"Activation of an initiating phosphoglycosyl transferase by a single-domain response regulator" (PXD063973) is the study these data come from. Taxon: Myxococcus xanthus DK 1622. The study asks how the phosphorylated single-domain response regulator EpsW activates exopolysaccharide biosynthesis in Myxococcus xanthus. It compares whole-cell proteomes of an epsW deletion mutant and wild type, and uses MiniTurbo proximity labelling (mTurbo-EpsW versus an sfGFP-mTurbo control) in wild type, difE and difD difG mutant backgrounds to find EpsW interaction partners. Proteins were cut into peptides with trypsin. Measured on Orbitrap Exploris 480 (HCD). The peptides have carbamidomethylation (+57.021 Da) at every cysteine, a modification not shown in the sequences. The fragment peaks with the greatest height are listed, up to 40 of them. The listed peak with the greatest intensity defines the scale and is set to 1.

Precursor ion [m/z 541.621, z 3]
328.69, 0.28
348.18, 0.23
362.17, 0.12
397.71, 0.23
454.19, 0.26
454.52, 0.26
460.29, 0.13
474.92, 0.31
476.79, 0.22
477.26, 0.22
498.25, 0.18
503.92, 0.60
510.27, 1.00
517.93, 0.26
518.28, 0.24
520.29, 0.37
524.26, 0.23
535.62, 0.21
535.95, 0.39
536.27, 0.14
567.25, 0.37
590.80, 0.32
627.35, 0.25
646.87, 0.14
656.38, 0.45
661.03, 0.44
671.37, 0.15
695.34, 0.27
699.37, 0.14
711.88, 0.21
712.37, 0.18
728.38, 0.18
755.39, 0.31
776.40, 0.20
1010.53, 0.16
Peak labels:
348.18 → y6²⁺
397.71 → y7²⁺
474.92 → y13³⁺
520.29 → b10-NH3²⁺
535.62 → precursor-H2O³⁺
535.95 → precursor-NH3³⁺
567.25 → y5
590.80 → y11²⁺
671.37 → b6
695.34 → y6
755.39 → y14²⁺
776.40 → y7-H2O
Proposed peptide: LSNKIDSAVKGEM(+15.99)SK
Confidence: probable
Also possible: none found
Modifications: oxidation on M13 | Chemical formula: C67H119N19O25S | Share of listed intensity explained: 35% | Cleavages seen: 7 of 14 | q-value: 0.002 | Precursor neutral mass: 1621.841 Da | Residues whose order the peaks leave open: N3-K4, I5-D6, S7-A8, G11-K15